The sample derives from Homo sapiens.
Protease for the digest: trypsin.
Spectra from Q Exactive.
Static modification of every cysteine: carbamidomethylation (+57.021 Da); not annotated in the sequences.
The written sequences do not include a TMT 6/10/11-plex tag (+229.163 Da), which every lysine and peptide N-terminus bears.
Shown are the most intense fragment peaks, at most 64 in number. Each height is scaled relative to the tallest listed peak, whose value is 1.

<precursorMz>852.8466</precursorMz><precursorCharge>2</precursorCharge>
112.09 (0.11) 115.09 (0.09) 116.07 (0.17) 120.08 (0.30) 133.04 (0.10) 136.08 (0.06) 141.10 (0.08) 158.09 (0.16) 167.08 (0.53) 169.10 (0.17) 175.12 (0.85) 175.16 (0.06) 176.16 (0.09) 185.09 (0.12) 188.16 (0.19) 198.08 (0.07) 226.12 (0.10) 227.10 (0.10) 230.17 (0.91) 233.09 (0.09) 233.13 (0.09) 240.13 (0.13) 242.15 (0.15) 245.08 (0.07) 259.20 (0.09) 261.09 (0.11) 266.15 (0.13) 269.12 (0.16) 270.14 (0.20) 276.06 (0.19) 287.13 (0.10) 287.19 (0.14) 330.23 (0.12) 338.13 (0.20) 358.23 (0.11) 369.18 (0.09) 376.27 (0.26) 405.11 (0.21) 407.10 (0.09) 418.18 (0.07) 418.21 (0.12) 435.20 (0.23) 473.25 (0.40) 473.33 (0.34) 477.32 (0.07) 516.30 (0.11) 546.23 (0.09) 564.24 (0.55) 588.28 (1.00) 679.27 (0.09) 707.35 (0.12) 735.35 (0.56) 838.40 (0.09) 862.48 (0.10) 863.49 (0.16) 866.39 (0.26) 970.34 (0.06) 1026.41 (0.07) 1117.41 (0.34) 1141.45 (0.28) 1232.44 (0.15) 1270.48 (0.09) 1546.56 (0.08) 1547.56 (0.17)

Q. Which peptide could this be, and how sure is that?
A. GAN[Deamidated]DFMCDEMER
Assignment confidence: very high, 99%

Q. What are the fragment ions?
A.
mz,ion
588.28,b4
230.17,intact tag
175.12,y1
735.35,b5
564.24,y4
473.25,b3
1117.41,y8
120.08,imm(F)
1141.45,b8
866.39,b6
435.20,y3
405.11,int(CDE)
276.06,int(CD)
158.09,y1-NH3
1232.44,y9
287.19,b1
707.35,a5
330.23,a2
261.09,int(EM)
112.09,imm(R-NH3)
358.23,b2
287.13,y2-NH3
133.04,imm(C(cam))
407.10,int(MCD)
1270.48,b9
838.40,a6
259.20,a1
546.23,y4-H2O
679.27,y5
233.09,int(EM-CO)
1026.41,b7
245.08,int(DE)
418.18,y3-NH3
970.34,y7

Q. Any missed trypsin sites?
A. There are none.

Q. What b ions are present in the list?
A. b1, b2, b3, b4, b5, b6, b7, b8 and b9.

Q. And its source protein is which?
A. T-complex protein 1 subunit alpha (TCP1, P17987), residues 379 to 390.